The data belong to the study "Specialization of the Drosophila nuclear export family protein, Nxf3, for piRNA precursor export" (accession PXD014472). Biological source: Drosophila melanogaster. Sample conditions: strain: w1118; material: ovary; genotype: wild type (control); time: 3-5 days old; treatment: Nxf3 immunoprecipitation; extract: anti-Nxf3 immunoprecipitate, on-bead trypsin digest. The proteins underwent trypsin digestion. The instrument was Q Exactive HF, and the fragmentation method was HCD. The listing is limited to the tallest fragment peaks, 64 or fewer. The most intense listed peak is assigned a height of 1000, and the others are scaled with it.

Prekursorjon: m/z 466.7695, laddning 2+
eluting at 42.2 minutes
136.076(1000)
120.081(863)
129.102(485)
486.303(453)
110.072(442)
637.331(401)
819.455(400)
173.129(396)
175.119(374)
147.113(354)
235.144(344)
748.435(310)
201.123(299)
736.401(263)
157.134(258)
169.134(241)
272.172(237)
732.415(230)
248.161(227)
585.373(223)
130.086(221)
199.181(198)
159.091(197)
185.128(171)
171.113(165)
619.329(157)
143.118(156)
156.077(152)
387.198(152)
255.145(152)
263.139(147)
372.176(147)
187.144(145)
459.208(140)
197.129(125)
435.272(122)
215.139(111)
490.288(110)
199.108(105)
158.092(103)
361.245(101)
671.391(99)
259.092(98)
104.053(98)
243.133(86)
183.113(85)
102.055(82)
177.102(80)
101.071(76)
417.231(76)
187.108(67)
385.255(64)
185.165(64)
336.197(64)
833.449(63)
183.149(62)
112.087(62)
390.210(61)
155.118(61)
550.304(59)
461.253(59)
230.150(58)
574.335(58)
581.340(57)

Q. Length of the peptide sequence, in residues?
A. 8 residues.

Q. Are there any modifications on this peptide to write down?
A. No reportable modification.

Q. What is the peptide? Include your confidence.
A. LSLEEITK (near certain)

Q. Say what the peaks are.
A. {"102.055": "imm(E)", "129.102": "y1-H2O", "130.086": "y1-NH3", "147.113": "y1", "173.129": "a2", "183.113": "b2-H2O", "201.123": "b2", "230.150": "y2-H2O", "248.161": "y2", "361.245": "y3", "372.176": "LEE internal", "459.208": "SLEE internal", "490.288": "y4", "619.329": "y5", "732.415": "y6", "819.455": "y7"}
Looks chimeric with: LAYVTLPR [z=2] - y1 175.119, b2 185.128, y2 272.172, y3 385.255, y4 486.303, y5 585.373, y6 748.435